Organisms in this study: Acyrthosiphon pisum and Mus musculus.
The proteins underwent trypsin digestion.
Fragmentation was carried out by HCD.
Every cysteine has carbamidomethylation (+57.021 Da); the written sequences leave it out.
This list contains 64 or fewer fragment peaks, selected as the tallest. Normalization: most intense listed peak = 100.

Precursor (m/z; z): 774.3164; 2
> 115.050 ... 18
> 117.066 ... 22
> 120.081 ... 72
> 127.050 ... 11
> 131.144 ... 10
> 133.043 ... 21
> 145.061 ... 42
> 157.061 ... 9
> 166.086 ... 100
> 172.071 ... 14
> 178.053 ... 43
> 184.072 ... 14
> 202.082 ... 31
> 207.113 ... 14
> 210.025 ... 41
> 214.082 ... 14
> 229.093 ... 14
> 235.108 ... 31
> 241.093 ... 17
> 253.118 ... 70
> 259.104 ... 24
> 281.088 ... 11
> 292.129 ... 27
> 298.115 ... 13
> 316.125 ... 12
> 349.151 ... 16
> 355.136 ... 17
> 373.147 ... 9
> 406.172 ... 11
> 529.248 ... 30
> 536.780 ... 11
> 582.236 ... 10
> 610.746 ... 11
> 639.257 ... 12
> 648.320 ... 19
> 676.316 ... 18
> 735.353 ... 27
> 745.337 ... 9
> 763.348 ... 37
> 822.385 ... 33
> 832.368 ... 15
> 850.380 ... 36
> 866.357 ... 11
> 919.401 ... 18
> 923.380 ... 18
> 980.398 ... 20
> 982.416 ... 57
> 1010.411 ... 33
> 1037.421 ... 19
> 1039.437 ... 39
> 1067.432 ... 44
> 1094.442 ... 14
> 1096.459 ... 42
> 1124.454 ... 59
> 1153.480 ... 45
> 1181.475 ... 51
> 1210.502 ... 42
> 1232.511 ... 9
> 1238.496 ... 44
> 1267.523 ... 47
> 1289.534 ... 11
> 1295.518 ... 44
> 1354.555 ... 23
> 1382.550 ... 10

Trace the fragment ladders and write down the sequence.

The neutral mass calculated from the precursor m/z 774.3164 and charge 2+ is 1546.618 Da.

y ladder (C-terminus first), start = water + proton (19.018):
y1 166.086: +147.068 = F
y2 253.118: +87.032 = S
y 1232.511: +979.393 = a stretch of undetermined residues
y 1289.534: +57.023 = G
What remains between the final y ion and the whole peptide (MH+)? 258.09 = maybe E + E

b-ion series, N-terminus onward, starting at 1.007 (a proton):
b2 145.061: +144.054 = a gap (could be G + S, in either order)
b3 202.082: +57.021 = G
b4 259.104: +57.022 = G
b5 316.125: +57.021 = G
b6 373.147: +57.022 = G
b7 529.248: +156.101 = R
b8 676.316: +147.068 = F
b9 763.348: +87.032 = S
b10 850.380: +87.032 = S
b11 1010.411: +160.031 = C(+57.02)
b12 1067.432: +57.021 = G
b13 1124.454: +57.022 = G
b14 1181.475: +57.021 = G
b15 1238.496: +57.021 = G
b16 1295.518: +57.022 = G
b17 1382.550: +87.032 = S
What remains between the final b ion and the whole peptide (MH+, less water)? 147.06 = F

From these steps alone: <144.054>GGGGRFSSCGGGGGSF.

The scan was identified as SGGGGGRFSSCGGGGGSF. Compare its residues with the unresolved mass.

- SG: calculated 144.053, observed 144.054
Its calculated mass is 1546.622 Da, and the precursor gives 1546.618.

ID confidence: firm
Interpreted peaks:
y1	166.086
immonium F	120.081
y2	253.118
b13	1124.454
a11	982.416
b14	1181.475
a16	1267.523
a14	1153.480
b12	1067.432
b15	1238.496
b16	1295.518
a13	1096.459
a15	1210.502
b2	145.061
a12	1039.437
b9	763.348
b10	850.380
b11	1010.411
a10	822.385
y2-H2O	235.108
b3	202.082
b7	529.248
y3-H2O	292.129
a9	735.353
b4	259.104
a17	1354.555
a2	117.066
immonium C(cam)	133.043
a8	648.320
internal GG	115.050
b8	676.316
b6-H2O	355.136
b4-H2O	241.093
y4-H2O	349.151
b10-H2O	832.368
internal GGGG	229.093
b3-H2O	184.072
internal GGG	172.071
b5-H2O	298.115
b16-H2O²⁺	639.257
b5	316.125
b15-H2O²⁺	610.746
y5-H2O	406.172
y14	1289.534
b2-H2O	127.050
b17	1382.550
b14-H2O²⁺	582.236
b9-H2O	745.337
b6	373.147
y13	1232.511